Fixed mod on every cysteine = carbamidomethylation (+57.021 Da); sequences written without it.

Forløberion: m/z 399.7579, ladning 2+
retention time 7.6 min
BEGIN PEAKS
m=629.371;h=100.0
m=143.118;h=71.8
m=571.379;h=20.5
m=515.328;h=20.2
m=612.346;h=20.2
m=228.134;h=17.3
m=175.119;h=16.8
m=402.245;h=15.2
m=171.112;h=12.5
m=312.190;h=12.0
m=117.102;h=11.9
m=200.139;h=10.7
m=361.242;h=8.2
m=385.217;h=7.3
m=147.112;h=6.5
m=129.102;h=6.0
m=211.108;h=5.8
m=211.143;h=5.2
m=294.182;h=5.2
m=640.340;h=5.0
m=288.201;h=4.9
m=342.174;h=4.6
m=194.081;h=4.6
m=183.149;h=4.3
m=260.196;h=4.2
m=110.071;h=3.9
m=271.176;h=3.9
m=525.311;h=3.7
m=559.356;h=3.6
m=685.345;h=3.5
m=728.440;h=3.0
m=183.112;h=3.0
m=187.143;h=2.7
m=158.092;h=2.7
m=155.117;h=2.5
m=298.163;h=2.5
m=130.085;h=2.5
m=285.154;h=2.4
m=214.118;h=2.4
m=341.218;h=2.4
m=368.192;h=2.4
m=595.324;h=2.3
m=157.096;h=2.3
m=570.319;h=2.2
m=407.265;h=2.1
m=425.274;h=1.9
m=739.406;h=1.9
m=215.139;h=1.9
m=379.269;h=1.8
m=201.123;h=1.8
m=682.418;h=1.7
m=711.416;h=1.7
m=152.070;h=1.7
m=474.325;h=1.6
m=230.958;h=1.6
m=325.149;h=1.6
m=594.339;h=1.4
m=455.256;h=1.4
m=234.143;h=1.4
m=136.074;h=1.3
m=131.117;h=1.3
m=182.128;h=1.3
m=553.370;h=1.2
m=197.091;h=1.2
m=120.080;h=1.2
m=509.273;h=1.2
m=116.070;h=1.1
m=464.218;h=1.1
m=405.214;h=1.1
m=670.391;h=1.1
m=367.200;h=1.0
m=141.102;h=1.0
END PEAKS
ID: VQPLTLK - fairly confident
Mods: none
Chemical formula: C37H67N9O10
Calculated mass: 797.5011 Da
Mass error: +0.2 ppm
Share of listed intensity explained: 18%
Bond coverage: 5 of 6
Precursor neutral mass: 797.501 Da
Residues whose order the peaks leave open: V1-Q2
Annotation: y5 at 571.379 | b2 at 228.134 | a2 at 200.139 | y3 at 361.242 | y1 at 147.112 | y1-H2O at 129.102 | b2-NH3 at 211.108 | y2 at 260.196 | y1-NH3 at 130.085 | y6-H2O 2+ at 341.218 | y6-NH3 at 682.418 | y4 at 474.325 | y5-H2O at 553.370

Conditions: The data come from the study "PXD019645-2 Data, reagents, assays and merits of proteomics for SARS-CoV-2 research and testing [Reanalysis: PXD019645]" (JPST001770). The peptides result from digestion with trypsin. Data acquired on Orbitrap Fusion Lumos.